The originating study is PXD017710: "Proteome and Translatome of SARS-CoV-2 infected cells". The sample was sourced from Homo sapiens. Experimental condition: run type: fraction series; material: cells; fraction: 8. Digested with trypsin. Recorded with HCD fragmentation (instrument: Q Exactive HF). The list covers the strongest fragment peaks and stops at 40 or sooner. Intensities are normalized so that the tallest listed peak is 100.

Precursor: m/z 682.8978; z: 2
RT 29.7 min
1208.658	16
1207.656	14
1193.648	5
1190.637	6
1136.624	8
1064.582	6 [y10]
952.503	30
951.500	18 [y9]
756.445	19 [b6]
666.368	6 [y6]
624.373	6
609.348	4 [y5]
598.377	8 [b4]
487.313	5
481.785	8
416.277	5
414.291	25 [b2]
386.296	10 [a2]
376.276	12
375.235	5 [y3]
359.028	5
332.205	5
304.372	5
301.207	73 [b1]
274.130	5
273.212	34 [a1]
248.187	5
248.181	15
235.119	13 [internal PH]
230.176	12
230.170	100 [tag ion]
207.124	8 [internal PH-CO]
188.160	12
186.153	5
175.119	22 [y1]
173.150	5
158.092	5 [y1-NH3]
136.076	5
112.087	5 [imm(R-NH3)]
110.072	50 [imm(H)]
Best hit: (tmt)-ALPSTGPHSLR - secure
Mods: a TMT 6/10/11-plex tag on the N-terminus | Molecular formula: C57[13C]4H102N17[15N]O17 | Calculated mass: 1363.7775 Da | Mass error: +2.6 ppm | Matched intensity: 68% | Bond coverage: 7 of 10 | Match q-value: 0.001 | Source protein: Sorting nexin-30 (SNX30, Q5VWJ9) | Residues: 8-18 | Organism: Homo sapiens | Residues whose order the peaks leave open: P3-S4, P7-H8, S9-L10